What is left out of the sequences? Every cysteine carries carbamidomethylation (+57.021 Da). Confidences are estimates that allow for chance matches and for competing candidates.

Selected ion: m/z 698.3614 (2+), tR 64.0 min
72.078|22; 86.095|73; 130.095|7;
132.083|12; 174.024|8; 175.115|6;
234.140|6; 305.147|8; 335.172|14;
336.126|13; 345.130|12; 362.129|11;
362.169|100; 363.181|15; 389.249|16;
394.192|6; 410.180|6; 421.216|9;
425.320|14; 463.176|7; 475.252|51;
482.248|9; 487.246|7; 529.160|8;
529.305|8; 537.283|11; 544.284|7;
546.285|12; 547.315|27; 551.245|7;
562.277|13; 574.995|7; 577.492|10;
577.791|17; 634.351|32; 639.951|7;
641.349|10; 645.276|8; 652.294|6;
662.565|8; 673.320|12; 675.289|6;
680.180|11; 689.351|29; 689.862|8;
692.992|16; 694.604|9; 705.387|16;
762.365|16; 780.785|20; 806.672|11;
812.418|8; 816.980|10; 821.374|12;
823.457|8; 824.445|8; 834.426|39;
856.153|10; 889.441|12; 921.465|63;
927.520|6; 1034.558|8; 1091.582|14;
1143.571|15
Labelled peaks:
b3	362.169
Imm-L/I	86.095
y9	921.465
b4	475.252
y8	834.426
y6	634.351
precursor-H2O^2+	689.351
y5	547.315
y7	705.387
b7	762.365
y3	389.249
y11	1091.582
b5	562.277
y11^2+	546.285
b6-H2O	673.320
y11-H2O^2+	537.283
y5-H2O	529.305
y10	1034.558
b2	305.147
b5-H2O	544.284
y1	175.115
Ranked matches: {"[Formyl]-YIGLSEASASTIR": 0.90}
Monoisotopic mass: 1394.7042 Da
Error: +2.9 ppm
Matched intensity: 56%
Cleavages seen: 9 of 12
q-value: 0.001
Residues the ladder does not order: Y1-I2, A9-S10, T11-I12

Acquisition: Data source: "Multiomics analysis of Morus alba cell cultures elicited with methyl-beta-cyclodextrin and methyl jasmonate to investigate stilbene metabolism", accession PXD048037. The analysed material came from Morus alba. Sample details: material: suspension culture cells; extract: total protein, phenol extraction, tryptic digest; time: 72 h. Enzymatic digestion was performed using trypsin. Instrument = 6550 iFunnel Q-TOF LC/MS; fragmentation = CID.